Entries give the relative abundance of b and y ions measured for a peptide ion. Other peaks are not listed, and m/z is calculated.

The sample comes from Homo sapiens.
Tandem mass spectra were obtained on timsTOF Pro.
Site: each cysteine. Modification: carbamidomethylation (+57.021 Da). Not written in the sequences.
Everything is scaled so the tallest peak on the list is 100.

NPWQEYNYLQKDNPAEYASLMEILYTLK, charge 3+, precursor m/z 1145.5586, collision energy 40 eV
260.20	100	y2
524.31	72	y4
526.24	48	b4
637.39	91	y5
818.35	49	b6
879.52	83	y7
931.43	75	b15^2
932.39	44	b7
1010.56	41	y8
1113.00	81	b18^2
1123.64	47	y9
1210.68	44	y10
1213.06	92	b20^2
1252.14	77	y21^2
1456.18	64	b24^2

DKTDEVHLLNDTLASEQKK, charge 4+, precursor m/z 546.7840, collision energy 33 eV
345.18	100	b3
403.27	54	y3
413.19	85	b7^2
567.29	47	y10^2
583.30	47	b10^2
589.25	51	b5
619.34	72	y5
640.81	96	b11^2
688.31	34	b6
690.38	59	y6
803.46	37	y7
825.37	74	b7
904.51	7	y8
938.46	65	b8

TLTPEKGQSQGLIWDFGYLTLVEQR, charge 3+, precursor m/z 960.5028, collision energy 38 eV
303.18	42	y2
316.19	50	b3
432.22	42	y3
531.29	100	y4
620.83	82	b12^2
644.37	50	y5
670.38	14	b6
677.37	56	b13^2
727.40	15	b7
745.42	65	y6
763.89	82	y12^2
770.41	7	b14^2
820.43	55	y13^2
855.46	29	b8
858.50	30	y7
901.46	64	b16^2
929.97	38	b17^2
1011.50	50	b18^2
1068.04	25	b19^2
1078.59	32	y9
1127.57	15	b11
1175.11	40	b21^2
1225.66	34	y10
1240.65	32	b12
1282.66	58	y22^2
1340.68	27	y11
1353.74	38	b13

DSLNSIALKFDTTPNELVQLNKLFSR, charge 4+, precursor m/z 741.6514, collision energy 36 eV
316.15	27	b3
409.22	19	y3
517.23	22	b5
522.30	30	y4
545.30	22	b10^2
552.83	41	y9^2
650.40	27	y5
701.35	36	b7
730.91	49	y12^2
764.44	31	y6
779.44	100	y13^2
829.96	33	y14^2
873.93	26	b16^2
877.53	10	y7
880.49	18	y15^2
938.00	3	y16^2
1005.58	21	y8
1011.54	42	y17^2
1075.58	39	y18^2
1104.65	9	y9
1132.13	11	y19^2
1217.74	3	y10
1658.92	3	y14

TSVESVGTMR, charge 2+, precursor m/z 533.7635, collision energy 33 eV
306.16	71	y2
407.21	56	y3
464.23	100	y4
563.30	16	y5
603.30	61	b6
650.33	84	y6
761.37	100	b8
779.37	97	y7
878.44	75	y8
965.47	20	y9

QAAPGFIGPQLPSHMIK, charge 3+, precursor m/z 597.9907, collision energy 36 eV
356.69	10	y6^2
425.21	91	b5
525.79	90	y9^2
528.30	58	y4
554.30	100	y10^2
615.33	66	y5
685.37	82	b7
712.38	39	y6
825.47	70	y7
953.52	95	y8
967.50	73	b10
1050.58	84	y9
1107.60	76	y10

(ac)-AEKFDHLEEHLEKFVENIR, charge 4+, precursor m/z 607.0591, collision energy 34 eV
531.29	45	y4
571.26	69	b9^2
630.36	63	y5
633.29	67	b5
639.79	100	b10^2
707.38	81	y11^2
771.90	68	y12^2
777.43	50	y6
905.52	48	y7
1034.56	51	y8

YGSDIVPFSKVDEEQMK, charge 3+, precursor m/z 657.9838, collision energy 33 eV
635.30	67	b6
669.32	99	y11^2
718.86	76	y12^2
779.32	57	y6
832.91	83	y14^2
876.43	54	y15^2
878.39	83	y7
904.94	100	y16^2
1093.52	83	y9
1337.64	55	y11